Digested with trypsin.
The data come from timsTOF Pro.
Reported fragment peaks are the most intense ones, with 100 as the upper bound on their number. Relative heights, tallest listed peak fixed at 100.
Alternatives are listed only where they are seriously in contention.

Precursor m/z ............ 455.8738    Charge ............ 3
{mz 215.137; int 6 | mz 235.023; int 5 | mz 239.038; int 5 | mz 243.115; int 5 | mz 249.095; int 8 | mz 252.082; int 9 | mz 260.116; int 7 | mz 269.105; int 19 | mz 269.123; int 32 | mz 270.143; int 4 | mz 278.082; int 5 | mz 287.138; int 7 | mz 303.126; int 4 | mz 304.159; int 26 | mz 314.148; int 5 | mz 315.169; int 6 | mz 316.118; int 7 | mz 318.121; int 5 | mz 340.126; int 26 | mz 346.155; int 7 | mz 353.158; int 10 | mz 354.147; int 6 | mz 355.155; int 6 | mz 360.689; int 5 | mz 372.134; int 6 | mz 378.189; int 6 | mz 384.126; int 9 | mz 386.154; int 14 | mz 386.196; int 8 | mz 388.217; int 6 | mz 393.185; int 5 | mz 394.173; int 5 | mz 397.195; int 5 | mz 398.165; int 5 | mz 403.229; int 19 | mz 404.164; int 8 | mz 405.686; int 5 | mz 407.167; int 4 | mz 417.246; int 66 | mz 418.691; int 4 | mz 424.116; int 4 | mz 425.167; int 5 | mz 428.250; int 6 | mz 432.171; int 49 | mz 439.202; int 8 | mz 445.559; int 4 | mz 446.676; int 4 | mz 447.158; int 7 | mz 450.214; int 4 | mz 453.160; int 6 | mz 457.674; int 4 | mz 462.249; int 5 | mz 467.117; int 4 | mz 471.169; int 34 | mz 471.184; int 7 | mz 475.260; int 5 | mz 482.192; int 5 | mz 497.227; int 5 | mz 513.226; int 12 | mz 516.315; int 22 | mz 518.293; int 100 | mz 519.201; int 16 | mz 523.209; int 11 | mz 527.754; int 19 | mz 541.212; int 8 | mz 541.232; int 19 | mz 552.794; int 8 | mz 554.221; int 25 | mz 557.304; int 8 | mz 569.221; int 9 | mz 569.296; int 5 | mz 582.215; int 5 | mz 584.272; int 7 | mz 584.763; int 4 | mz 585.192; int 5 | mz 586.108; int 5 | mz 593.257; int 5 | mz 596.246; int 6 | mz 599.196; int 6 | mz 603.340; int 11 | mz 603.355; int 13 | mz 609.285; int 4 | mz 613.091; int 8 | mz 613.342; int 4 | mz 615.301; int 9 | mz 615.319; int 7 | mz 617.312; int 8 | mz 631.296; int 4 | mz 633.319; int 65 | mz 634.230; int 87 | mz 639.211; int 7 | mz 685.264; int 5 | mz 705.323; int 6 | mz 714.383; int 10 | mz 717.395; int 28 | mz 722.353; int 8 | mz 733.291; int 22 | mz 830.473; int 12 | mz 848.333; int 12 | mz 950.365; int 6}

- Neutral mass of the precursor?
  Mass (neutral) 1364.600 Da, computed as (m/z − 1.00728) × 3.

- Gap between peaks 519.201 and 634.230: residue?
  The gap equals 115.029 and corresponds to aspartate (D), which has a residue mass of 115.027.

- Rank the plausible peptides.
  YMHSDVDTIER
How sure: near certain, 99%
Alternatives: none close

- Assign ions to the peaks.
  internal TI (215.137); internal MH (269.105); y2-NH3 (287.138); y2 (304.159); internal HSD (340.126); y3 (417.246); b3 (432.171); internal MHSD (471.169); y4 (518.293); b4 (519.201); y9-NH3++ (527.754); y10-NH3++ (593.257); b10++ (596.246); y5-H2O (615.301); y5 (633.319); b5 (634.230); y6-H2O (714.383); b6 (733.291); b7 (848.333)